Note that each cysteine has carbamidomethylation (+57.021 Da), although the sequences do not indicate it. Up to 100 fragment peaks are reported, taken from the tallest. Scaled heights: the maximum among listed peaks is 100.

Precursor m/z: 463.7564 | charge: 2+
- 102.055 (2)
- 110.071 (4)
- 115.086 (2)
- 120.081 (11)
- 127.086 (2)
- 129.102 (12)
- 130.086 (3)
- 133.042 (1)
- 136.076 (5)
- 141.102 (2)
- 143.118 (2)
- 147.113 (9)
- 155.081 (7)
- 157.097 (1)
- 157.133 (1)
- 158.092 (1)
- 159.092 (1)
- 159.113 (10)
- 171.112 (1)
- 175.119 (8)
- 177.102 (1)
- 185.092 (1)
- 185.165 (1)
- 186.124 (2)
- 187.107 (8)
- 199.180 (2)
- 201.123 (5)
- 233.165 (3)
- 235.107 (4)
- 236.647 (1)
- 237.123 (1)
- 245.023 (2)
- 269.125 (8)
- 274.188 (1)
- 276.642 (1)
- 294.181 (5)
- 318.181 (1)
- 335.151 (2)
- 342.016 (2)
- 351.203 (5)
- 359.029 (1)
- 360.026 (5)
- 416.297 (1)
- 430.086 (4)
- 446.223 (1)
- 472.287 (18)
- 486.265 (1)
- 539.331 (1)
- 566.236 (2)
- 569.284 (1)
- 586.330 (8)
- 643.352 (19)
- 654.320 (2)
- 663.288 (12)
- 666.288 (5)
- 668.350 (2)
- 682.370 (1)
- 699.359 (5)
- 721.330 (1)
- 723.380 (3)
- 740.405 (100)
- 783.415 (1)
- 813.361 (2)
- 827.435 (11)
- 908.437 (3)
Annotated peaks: 175.119 (y(1)) | 472.287 (y(4)) | 236.647 (y(4)^2) | 586.330 (y(5)) | 643.352 (y(6)) | 740.405 (y(7)) | 827.435 (y(8)) | 187.107 (b(2)) | 158.092 (y(1)-NH3) | 723.380 (y(7)-NH3) | 159.113 (a(2)) | 127.086 (int. PG-CO) | 155.081 (int. PG) | 157.097 (int. SP-CO) | 185.092 (int. SP) | 201.123 (int. SL) | 269.125 (int. PGN)
Ranked matches:
1. VSPGNPSLR - 99%
Mods: none | Theoretical neutral mass: 925.4981 Da | Backbone bonds with an ion: 6 of 8 | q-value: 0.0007 | Neutral mass: 925.498 Da

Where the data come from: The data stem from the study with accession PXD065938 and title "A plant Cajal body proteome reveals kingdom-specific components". The material is from Nicotiana benthamiana. The sample: material: leaf nuclear fractions and isolated Cajal bodies; extract: fluorescence-activated sorted nuclei and particles, crosslink reversed; method: label-free, Orbitrap Exploris 480, top20 HCD; pooled peak list. The proteins had been digested by trypsin. The software merged each recognised isotope cluster into one peak at charge 1.